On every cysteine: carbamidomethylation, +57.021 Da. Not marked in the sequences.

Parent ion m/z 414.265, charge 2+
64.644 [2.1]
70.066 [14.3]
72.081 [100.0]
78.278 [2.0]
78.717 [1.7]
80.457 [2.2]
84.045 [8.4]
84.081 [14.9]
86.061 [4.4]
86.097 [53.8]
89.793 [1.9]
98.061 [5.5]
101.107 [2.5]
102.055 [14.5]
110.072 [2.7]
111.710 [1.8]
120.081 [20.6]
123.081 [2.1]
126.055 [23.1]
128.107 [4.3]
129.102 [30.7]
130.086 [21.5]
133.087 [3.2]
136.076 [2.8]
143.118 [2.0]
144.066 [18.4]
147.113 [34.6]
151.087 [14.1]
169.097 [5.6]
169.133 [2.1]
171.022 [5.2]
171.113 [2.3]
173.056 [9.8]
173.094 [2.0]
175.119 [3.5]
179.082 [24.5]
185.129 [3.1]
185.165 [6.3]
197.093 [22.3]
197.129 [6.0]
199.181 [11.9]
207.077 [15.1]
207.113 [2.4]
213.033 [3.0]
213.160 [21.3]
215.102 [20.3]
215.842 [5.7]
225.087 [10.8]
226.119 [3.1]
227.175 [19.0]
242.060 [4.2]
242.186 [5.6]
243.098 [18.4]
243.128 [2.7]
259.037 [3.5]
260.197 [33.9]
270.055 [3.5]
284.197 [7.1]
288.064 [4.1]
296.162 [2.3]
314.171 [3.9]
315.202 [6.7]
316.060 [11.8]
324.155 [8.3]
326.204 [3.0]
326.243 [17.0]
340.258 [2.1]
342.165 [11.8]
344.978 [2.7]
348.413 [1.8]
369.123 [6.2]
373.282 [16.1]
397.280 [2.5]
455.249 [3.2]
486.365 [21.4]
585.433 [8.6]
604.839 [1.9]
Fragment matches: {"immonium V": 72.081, "immonium E-H2O": 84.045, "immonium K-NH3": 84.081, "immonium L/I": 86.097, "immonium K": 101.107, "immonium E": 102.055, "y1-H2O": 129.102, "y1-NH3": 130.086, "int(AV-CO)": 143.118, "a1": 144.066, "y1": 147.113, "int(AV)": 171.113, "int(VL-CO)": 185.165, "int(LL-CO)": 199.181, "int(VL)": 213.160, "a2": 215.102, "b2-H2O": 225.087, "int(LL)": 227.175, "y2-H2O": 242.186, "b2": 243.098, "y2": 260.197, "int(AVL)": 284.197, "a3": 314.171, "b3-H2O": 324.155, "int(VLL)": 326.243, "int(LLL)": 340.258, "b3": 342.165, "y3": 373.282, "int(AVLL)": 397.280, "b4": 455.249, "y4": 486.365, "y5": 585.433}
Potential peptides:
* (ac)-EAVLLLK [80%]
Observed mass: 826.515 Da

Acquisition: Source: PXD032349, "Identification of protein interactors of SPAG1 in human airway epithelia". The sample was taken from Homo sapiens. Digest: trypsin. Acquired on Q Exactive HF with HCD.